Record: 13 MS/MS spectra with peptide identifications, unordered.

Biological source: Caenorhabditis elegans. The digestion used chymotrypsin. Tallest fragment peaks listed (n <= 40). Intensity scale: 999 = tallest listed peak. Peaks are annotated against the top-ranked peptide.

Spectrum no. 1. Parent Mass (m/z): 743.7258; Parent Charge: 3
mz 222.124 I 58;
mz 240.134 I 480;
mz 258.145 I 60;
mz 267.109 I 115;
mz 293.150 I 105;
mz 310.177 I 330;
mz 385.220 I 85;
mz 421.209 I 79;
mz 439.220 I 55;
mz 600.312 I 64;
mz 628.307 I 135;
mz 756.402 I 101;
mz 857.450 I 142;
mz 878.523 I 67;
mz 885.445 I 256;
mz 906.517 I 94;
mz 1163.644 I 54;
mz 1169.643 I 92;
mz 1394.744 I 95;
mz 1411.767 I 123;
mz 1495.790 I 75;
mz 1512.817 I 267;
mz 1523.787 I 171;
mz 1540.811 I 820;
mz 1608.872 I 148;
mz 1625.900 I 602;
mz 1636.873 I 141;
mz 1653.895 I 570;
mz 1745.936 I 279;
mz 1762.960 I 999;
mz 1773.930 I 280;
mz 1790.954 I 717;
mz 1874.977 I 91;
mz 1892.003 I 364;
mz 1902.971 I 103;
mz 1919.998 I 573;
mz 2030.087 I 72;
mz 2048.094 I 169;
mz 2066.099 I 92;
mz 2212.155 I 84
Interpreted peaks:
| m/z | ion |
|---|---|
| 310.18 | y2 +KY |
| 439.22 | y3 +E |
| 385.22 | b3 +RVE |
| 628.31 | b5 +NE |
| 756.40 | b6 +K |
| 885.45 | b7 +E |
| 1169.64 | b9 +KR |
| 1411.77 | b11 +LE |
| 1540.81 | b12 +E |
| 1653.90 | b13 +L |
| 1790.95 | b14 +H |
| 1920.00 | b15 +E |
| 2048.09 | b16 +K |
| 293.15 | y2-NH3 |
| 421.21 | y3-H2O |
| 600.31 | y9-NH3++ |
| 857.45 | y13-NH3++ |
| 1394.74 | b11-NH3 |
| 1523.79 | b12-NH3 |
| 1636.87 | b13-NH3 |
| 1773.93 | b14-NH3 |
| 1902.97 | b15-NH3 |
| 2030.09 | b16-H2O |
| 1512.82 | a12 |
| 1625.90 | a13 |
| 1762.96 | a14 |
| 1892.00 | a15 |
| 240.13 | internal-EK-H2O |
| 258.15 | internal-EK |
| 267.11 | internal-HE |
ID: RVENEKEKRLEELHEKY - confident

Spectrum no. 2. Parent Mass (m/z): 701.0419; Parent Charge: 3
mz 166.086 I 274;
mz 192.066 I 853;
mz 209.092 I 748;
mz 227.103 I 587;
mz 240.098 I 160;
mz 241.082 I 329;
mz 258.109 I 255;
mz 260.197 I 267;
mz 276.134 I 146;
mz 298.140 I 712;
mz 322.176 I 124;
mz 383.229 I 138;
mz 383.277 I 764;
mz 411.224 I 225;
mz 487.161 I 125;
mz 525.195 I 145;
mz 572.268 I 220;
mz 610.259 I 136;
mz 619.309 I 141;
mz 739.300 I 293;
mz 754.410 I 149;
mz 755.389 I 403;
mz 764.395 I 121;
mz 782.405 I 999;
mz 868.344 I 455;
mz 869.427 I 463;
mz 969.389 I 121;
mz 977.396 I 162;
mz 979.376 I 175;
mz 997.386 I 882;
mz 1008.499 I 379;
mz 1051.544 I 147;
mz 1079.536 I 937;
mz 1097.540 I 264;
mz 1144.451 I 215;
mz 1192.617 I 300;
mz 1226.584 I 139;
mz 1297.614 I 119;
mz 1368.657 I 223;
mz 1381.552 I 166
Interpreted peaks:
| m/z | ion |
|---|---|
| 260.20 | y2 +KL |
| 383.28 | b3 +RIL |
| 755.39 | b6 +PC[+57.0215]D |
| 869.43 | b7 +N |
| 1097.54 | b9 +LD |
| 1226.58 | b10 +E |
| 1297.61 | b11 +A |
| 1368.66 | b12 +A |
| 1079.54 | b9-H2O |
| 487.16 | internal-PC[+57.0215]DN |
ID: RILPC[+57.0215]DNLDEAAKM[+15.9949]VVKL - probable

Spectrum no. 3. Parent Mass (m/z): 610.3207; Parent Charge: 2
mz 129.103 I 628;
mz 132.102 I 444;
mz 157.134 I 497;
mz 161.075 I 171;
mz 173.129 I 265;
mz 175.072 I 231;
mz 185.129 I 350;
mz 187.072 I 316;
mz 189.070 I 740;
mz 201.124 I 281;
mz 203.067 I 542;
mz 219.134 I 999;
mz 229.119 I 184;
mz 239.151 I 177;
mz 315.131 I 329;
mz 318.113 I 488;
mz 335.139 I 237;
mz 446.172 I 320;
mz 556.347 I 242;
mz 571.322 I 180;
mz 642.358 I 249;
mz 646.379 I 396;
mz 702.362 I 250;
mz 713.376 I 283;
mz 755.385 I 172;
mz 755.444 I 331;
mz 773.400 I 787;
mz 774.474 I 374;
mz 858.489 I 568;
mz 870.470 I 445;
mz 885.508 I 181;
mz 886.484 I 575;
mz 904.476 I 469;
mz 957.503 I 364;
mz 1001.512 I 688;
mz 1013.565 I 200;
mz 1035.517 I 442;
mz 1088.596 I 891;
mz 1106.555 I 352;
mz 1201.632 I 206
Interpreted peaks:
| m/z | ion |
|---|---|
| 132.10 | y1 +L |
| 219.13 | y2 +S |
| 646.38 | y6 |
| 774.47 | y7 +K |
| 1088.60 | y10 +GEQ |
| 189.07 | b2 +MG |
| 318.11 | b3 +E |
| 446.17 | b4 +Q |
| 702.36 | b6 +KK |
| 773.40 | b7 +A |
| 886.48 | b8 +I |
| 1001.51 | b9 +D |
| 201.12 | y2-H2O |
| 885.51 | y8-NH3 |
| 1013.57 | y9-H2O |
| 755.39 | b7-H2O |
| 161.08 | a2 |
| 858.49 | a8 |
| 157.13 | internal-AI-CO |
| 175.07 | internal-DS-CO |
| 185.13 | internal-AI |
| 187.07 | internal-GE |
| 203.07 | internal-DS |
| 229.12 | internal-ID |
| 315.13 | internal-GEQ |
ID: MGEQKKAIDSL - confident

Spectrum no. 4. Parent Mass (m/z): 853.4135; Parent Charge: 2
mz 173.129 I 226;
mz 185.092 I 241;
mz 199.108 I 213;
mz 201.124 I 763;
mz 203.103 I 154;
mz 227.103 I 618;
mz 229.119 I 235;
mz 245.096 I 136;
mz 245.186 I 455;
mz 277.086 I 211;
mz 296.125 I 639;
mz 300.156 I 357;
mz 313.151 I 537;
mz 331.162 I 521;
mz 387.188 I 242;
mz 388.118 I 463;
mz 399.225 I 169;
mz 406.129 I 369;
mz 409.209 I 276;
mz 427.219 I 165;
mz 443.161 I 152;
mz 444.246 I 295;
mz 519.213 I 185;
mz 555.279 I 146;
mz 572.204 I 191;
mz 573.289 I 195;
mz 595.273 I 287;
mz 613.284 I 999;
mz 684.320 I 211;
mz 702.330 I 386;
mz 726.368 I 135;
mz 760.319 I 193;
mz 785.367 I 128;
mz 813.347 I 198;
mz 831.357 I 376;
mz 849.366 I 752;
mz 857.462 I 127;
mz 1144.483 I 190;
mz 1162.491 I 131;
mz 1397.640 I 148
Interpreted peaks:
| m/z | ion |
|---|---|
| 245.19 | y2 +LI |
| 857.46 | y8 |
| 203.10 | b2 +TT |
| 331.16 | b3 +Q |
| 444.25 | b4 +I |
| 573.29 | b5 +E |
| 702.33 | b6 +E |
| 849.37 | b7 +M[+15.9949] |
| 1162.49 | b10 +PES |
| 185.09 | b2-H2O |
| 313.15 | b3-H2O |
| 427.22 | b4-NH3 |
| 555.28 | b5-H2O |
| 684.32 | b6-H2O |
| 785.37 | b7-CH4SO |
| 831.36 | b7-H2O |
| 1144.48 | b10-H2O |
| 1397.64 | b13-CH4SO |
| 300.16 | internal-IAD |
| 387.19 | internal-SIAD |
| 388.12 | internal-EEM[+15.9949]-H2O |
| 406.13 | internal-EEM[+15.9949] |
| 519.21 | internal-IEEM[+15.9949] |
| 613.28 | internal-PESIAD |
ID: TTQIEEM[+15.9949]PESIADLI - confident

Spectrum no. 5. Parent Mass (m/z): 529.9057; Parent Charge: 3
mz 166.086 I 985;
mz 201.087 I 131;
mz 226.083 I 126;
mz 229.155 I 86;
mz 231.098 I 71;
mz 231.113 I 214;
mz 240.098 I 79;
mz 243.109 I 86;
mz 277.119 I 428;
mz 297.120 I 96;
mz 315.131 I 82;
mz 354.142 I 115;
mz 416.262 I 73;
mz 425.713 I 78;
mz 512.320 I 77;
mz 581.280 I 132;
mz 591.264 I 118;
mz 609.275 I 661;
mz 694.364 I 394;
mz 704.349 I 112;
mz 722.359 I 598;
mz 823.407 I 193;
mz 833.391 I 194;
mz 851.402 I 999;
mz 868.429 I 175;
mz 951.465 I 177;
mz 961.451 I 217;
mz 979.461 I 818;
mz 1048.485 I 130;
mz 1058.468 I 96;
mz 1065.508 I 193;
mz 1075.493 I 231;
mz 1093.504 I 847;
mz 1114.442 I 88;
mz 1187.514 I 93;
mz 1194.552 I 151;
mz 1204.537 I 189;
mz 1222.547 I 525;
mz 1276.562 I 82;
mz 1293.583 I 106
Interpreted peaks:
| m/z | ion |
|---|---|
| 166.09 | y1 +F |
| 609.28 | b5 |
| 722.36 | b6 +L |
| 851.40 | b7 +E |
| 979.46 | b8 +Q |
| 1093.50 | b9 +N |
| 1222.55 | b10 +E |
| 1293.58 | b11 +A |
| 277.12 | y2-H2O |
| 591.26 | b5-H2O |
| 704.35 | b6-H2O |
| 833.39 | b7-H2O |
| 961.45 | b8-H2O |
| 1075.49 | b9-H2O |
| 1204.54 | b10-H2O |
| 1276.56 | b11-NH3 |
| 231.10 | a2 |
| 581.28 | a5 |
| 694.36 | a6 |
| 823.41 | a7 |
| 951.47 | a8 |
| 1065.51 | a9 |
| 1194.55 | a10 |
| 201.09 | internal-EA |
| 243.11 | internal-QN |
| 297.12 | internal-NEA-H2O |
| 315.13 | internal-NEA |
ID: EERGHLEQNEAEF - confident

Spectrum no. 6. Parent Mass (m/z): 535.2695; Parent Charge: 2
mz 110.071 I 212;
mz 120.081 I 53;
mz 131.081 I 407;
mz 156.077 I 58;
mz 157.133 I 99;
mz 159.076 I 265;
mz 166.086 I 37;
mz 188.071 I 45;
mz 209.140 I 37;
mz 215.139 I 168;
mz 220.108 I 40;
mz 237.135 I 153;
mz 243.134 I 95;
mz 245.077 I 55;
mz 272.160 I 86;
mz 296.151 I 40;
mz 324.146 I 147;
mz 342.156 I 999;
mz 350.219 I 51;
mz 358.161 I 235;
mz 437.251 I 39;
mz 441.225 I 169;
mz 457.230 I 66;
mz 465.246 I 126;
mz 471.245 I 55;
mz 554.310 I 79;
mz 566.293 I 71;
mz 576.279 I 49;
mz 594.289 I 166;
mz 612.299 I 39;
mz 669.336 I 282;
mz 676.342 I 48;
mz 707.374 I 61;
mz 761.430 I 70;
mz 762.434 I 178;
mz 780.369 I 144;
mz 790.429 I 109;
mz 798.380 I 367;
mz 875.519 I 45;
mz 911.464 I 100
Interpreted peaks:
| m/z | ion |
|---|---|
| 342.16 | y2 +HW |
| 441.23 | y3 +V |
| 554.31 | y4 +I |
| 669.34 | y5 +D |
| 798.38 | y6 +E |
| 911.46 | y7 +I |
| 159.08 | b2 +SA |
| 272.16 | b3 +I |
| 324.15 | y2-H2O |
| 780.37 | y6-H2O |
| 131.08 | a2 |
| 209.14 | internal-VH-CO |
| 215.14 | internal-IE-CO |
| 237.14 | internal-VH |
| 243.13 | internal-IE |
| 245.08 | internal-ED |
| 350.22 | internal-IVH |
| 358.16 | internal-IED |
| 457.23 | internal-EDIV |
| 465.25 | internal-DIVH |
| 471.25 | internal-IEDI |
| 110.07 | immonium H |
ID: SAIEDIVHW - confident

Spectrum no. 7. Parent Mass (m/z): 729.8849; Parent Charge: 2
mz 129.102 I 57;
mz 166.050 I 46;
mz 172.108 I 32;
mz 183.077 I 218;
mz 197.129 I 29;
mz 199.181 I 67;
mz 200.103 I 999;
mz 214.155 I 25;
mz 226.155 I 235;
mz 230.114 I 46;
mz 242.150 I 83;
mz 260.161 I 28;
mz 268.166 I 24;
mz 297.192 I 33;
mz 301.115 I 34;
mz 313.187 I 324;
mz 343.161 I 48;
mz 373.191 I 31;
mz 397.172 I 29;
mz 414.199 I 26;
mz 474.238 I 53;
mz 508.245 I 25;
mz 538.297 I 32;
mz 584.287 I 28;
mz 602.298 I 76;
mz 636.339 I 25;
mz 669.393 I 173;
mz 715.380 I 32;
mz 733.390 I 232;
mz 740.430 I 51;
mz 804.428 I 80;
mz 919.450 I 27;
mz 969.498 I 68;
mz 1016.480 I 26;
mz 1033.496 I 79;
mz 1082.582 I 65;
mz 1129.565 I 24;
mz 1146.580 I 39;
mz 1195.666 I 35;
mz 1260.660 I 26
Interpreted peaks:
| m/z | ion |
|---|---|
| 260.16 | y2 +QL |
| 508.25 | y4 +M[+15.9949]T |
| 636.34 | y5 +K |
| 733.39 | y6 +P |
| 804.43 | y7 +A |
| 919.45 | y8 +D |
| 1033.50 | y9 +N |
| 1146.58 | y10 +L |
| 200.10 | b2 +AQ |
| 313.19 | b3 +I |
| 242.15 | y2-H2O |
| 669.39 | y6-CH4SO |
| 715.38 | y6-H2O |
| 740.43 | y7-CH4SO |
| 969.50 | y9-CH4SO |
| 1016.48 | y9-NH3 |
| 1082.58 | y10-CH4SO |
| 1129.57 | y10-NH3 |
| 1195.67 | y11-CH4SO |
| 183.08 | b2-NH3 |
| 172.11 | a2 |
| 226.16 | internal-PK |
| 230.11 | internal-TQ |
| 297.19 | internal-APK |
| 301.12 | internal-NDA |
| 343.16 | internal-LND |
| 373.19 | internal-PKM[+15.9949] |
| 414.20 | internal-LNDA |
| 474.24 | internal-PKM[+15.9949]T |
| 602.30 | internal-PKM[+15.9949]TQ |
ID: AQILNDAPKM[+15.9949]TQL - confident

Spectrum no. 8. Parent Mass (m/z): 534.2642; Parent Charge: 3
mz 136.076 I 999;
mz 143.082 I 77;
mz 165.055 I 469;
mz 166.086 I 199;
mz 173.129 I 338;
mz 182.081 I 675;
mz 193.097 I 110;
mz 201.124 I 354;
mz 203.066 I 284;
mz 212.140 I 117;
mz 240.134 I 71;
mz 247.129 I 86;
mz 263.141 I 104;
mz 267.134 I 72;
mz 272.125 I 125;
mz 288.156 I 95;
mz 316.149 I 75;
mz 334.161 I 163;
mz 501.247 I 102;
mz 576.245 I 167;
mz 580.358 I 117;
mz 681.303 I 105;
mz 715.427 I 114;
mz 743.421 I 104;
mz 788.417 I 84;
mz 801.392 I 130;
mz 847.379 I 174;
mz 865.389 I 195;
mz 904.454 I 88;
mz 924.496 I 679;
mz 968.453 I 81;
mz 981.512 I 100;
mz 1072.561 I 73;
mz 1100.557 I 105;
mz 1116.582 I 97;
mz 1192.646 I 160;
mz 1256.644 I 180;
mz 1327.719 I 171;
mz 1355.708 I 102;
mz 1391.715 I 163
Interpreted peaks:
| m/z | ion |
|---|---|
| 182.08 | y1 +Y |
| 924.50 | y8 |
| 576.25 | b5 |
| 501.25 | b9++ |
| 1100.56 | b10 +V |
| 1256.64 | b12 +VG |
| 212.14 | b2-CH4SO |
| 1192.65 | b12-CH4SO |
| 1355.71 | b13-CH4SO |
| 1072.56 | a10 |
| 580.36 | internal-PARVVG |
| 136.08 | immonium Y |
ID: KM[+15.9949]GNETPARVVGYY - probable

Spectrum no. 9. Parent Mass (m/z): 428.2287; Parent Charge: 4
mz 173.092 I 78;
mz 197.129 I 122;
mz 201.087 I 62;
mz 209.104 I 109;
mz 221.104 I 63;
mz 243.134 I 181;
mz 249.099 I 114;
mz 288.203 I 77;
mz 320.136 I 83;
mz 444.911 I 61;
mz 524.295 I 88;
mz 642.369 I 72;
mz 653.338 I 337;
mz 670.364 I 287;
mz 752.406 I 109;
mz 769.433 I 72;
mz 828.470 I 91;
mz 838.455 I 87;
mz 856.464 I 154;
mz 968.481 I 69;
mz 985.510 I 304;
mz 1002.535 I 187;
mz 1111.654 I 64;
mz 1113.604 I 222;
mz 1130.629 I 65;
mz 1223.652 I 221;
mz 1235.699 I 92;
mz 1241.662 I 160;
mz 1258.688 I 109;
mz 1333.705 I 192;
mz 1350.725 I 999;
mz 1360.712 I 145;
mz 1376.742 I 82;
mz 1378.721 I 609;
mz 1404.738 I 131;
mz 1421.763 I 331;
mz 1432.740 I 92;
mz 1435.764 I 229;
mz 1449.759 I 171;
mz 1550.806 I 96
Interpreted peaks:
| m/z | ion |
|---|---|
| 670.36 | b5 |
| 769.43 | b6 +V |
| 856.46 | b7 +S |
| 985.51 | b8 +E |
| 1113.60 | b9 +K |
| 1241.66 | b10 +Q |
| 1378.72 | b11 +H |
| 1449.76 | b12 +A |
| 243.13 | y2-H2O |
| 524.30 | b4-NH3 |
| 653.34 | b5-NH3 |
| 752.41 | b6-NH3 |
| 838.46 | b7-H2O |
| 968.48 | b8-NH3 |
| 1223.65 | b10-H2O |
| 1360.71 | b11-H2O |
| 1432.74 | b12-NH3 |
| 642.37 | a5 |
| 828.47 | a7 |
| 1350.73 | a11 |
| 1421.76 | a12 |
| 173.09 | internal-AE-CO |
| 201.09 | internal-AE |
| 209.10 | internal-HA |
ID: DRRLEVSEKQHAEL - confident

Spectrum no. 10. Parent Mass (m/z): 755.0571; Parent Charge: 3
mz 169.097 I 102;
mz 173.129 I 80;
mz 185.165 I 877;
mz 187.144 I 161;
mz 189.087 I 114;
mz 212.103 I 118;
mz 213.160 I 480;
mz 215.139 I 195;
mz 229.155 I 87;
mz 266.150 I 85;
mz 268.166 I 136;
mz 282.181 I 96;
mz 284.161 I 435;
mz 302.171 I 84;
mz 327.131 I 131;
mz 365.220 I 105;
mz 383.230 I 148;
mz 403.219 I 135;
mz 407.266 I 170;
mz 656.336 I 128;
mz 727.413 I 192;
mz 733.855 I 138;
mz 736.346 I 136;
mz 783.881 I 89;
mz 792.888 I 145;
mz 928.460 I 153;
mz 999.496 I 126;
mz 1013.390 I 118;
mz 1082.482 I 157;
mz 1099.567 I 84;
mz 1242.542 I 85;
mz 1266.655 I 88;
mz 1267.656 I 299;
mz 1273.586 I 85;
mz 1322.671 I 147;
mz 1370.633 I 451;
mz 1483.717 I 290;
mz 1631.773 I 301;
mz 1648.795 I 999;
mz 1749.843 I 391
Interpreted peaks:
| m/z | ion |
|---|---|
| 407.27 | y3 +KIF |
| 1322.67 | y11 |
| 1648.80 | y14 +PND |
| 1749.84 | y15 +T |
| 213.16 | b2 +VL |
| 1631.77 | y14-NH3 |
| 282.18 | b3-H2O |
| 383.23 | b4-H2O |
| 185.17 | a2 |
| 187.14 | internal-TI-CO |
| 189.09 | internal-ST |
| 212.10 | internal-PN |
| 215.14 | internal-TI |
| 284.16 | internal-LST-H2O |
| 302.17 | internal-LST |
| 327.13 | internal-PND |
| 403.22 | internal-STIT |
ID: VLSTITPNDSNNQQDTKKIF - probable

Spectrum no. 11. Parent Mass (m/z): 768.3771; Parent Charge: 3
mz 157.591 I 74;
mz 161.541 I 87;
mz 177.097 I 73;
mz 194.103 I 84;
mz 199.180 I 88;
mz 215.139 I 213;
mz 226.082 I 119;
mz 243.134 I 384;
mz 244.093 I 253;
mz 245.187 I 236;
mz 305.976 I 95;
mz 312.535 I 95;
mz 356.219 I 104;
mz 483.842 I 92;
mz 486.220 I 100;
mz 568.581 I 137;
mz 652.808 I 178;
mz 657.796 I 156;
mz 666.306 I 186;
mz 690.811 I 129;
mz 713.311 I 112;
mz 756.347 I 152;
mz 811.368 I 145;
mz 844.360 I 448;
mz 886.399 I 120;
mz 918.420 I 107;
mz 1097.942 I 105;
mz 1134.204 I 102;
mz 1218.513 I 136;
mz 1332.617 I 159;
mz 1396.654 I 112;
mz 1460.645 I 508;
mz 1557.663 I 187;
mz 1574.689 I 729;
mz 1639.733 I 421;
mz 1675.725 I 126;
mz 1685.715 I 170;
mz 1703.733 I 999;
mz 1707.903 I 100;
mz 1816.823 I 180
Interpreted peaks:
| m/z | ion |
|---|---|
| 245.19 | y2 +IL |
| 1218.51 | b10 |
| 666.31 | b11++ +L |
| 1460.65 | b12 +E |
| 1574.69 | b13 +N |
| 1703.73 | b14 +E |
| 1816.82 | b15 +I |
| 356.22 | y3-H2O |
| 844.36 | b7-NH3 |
| 657.80 | b11-NH3++ |
| 1396.65 | b12-CH4SO |
| 1557.66 | b13-NH3 |
| 1639.73 | b14-CH4SO |
| 1685.72 | b14-H2O |
| 215.14 | internal-LE-CO |
| 226.08 | internal-EN-H2O |
| 243.13 | internal-LE |
| 244.09 | internal-EN |
| 486.22 | internal-ENLE |
ID: DRNKM[+15.9949]AENENLENEILEIL - probable

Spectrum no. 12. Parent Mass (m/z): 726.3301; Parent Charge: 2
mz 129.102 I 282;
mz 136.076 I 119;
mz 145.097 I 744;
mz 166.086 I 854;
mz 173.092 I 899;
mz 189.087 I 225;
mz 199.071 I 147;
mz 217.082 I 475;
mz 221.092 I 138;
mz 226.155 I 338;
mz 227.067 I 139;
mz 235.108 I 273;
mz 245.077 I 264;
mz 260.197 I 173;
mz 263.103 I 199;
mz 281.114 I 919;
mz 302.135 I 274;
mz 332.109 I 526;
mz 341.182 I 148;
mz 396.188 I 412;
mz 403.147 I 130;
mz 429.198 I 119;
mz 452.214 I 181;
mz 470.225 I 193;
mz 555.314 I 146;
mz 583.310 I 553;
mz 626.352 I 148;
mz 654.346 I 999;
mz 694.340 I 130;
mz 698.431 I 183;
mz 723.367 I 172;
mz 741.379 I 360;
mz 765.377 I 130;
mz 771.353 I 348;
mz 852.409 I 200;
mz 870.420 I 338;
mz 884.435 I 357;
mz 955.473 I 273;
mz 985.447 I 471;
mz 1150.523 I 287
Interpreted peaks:
| m/z | ion |
|---|---|
| 166.09 | y1 +F |
| 281.11 | y2 +D |
| 1150.52 | y10 |
| 173.09 | b2 +TA |
| 302.14 | b3 +E |
| 771.35 | b7 |
| 884.44 | b8 +L |
| 955.47 | b9 +A |
| 263.10 | y2-H2O |
| 145.10 | a2 |
| 332.11 | internal-SED |
| 341.18 | internal-PKD |
| 403.15 | internal-ASED |
| 429.20 | internal-DELA |
| 470.23 | internal-EPKD |
| 583.31 | internal-PKDEL |
| 654.35 | internal-PKDELA |
ID: TAEPKDELASEDF - confident

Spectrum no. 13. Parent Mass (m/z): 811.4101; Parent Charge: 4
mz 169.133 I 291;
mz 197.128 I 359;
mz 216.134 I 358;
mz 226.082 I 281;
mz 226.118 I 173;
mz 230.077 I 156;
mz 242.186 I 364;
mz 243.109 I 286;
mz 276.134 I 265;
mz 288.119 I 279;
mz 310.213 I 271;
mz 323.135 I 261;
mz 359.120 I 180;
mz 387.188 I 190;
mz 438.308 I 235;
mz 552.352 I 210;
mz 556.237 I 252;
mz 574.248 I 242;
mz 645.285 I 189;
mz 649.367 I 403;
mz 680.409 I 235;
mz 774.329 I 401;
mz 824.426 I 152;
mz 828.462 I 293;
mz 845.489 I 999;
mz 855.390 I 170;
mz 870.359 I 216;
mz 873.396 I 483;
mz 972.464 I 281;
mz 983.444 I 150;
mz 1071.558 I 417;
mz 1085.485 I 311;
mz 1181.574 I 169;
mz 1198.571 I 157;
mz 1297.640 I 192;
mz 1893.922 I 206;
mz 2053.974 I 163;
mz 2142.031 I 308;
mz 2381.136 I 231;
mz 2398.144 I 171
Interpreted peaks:
| m/z | ion |
|---|---|
| 649.37 | y5 |
| 845.49 | y7 +PV |
| 359.12 | b3 +[+42.0106]-SND |
| 574.25 | b5 +KS |
| 645.29 | b6 +A |
| 774.33 | b7 +E |
| 873.40 | b8 +V |
| 972.46 | b9 +V |
| 2053.97 | b18 |
| 2398.14 | b21 +SKE |
| 1297.64 | b23++ +PV |
| 276.13 | y2-H2O |
| 828.46 | y7-NH3 |
| 226.08 | b2-H2O |
| 556.24 | b5-H2O |
| 855.39 | b8-H2O |
| 169.13 | internal-PV-CO |
| 197.13 | internal-PV |
| 216.13 | internal-KS |
| 230.08 | internal-ND |
| 242.19 | internal-LK |
| 243.11 | internal-NQ |
| 288.12 | internal-SAE |
| 310.21 | internal-VLP |
| 387.19 | internal-SAEV |
| 438.31 | internal-PVLK |
| 552.35 | internal-PVLKN |
| 680.41 | internal-PVLKNQ |
ID: [+42.0106]-SNDKSAEVVVLPRENDEESKEPVLKNQF - probable